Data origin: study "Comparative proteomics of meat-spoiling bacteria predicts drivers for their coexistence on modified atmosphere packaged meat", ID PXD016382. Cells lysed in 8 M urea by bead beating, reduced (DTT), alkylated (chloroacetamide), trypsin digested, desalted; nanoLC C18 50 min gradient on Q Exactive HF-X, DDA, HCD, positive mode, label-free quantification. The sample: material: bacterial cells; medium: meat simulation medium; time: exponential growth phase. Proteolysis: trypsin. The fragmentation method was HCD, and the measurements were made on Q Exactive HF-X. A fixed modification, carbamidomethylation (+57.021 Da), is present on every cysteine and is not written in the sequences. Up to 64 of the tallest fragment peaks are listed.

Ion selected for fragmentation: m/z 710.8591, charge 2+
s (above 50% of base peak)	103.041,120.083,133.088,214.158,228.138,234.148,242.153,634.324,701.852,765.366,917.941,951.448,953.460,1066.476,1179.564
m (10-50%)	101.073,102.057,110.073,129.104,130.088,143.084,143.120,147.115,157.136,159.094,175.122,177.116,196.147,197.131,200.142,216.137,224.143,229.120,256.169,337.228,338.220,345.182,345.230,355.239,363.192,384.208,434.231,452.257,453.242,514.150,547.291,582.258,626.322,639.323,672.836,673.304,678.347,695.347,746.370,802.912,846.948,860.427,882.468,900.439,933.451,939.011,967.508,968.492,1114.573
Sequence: QLLDWMSSDVAR (99%)
PTMs: none
Chemical formula: C61H97N17O20S
Precursor mass error: +15.5 ppm
Share of listed intensity explained: 39%
Bonds covered: 8 of 11
Protein: Dihydroorotase (pyrC, A0A1D2LDK1)
Protein positions: 352-363
Taxon: Brochothrix thermosphacta
Neutral mass: 1419.704 Da
Assigned peaks: {"175.12": "y1", "345.23": "y3", "547.29": "y5", "634.32": "y6", "765.37": "y7", "951.45": "y8", "1066.48": "y9", "1179.56": "y10", "242.15": "b2", "355.24": "b3", "224.14": "b2-H2O", "337.23": "b3-H2O", "452.26": "b4-H2O", "453.24": "b4-NH3", "639.32": "b5-NH3", "101.07": "a1", "214.16": "a2", "701.85": "prec-H2O(2+)", "159.09": "imm(W)"}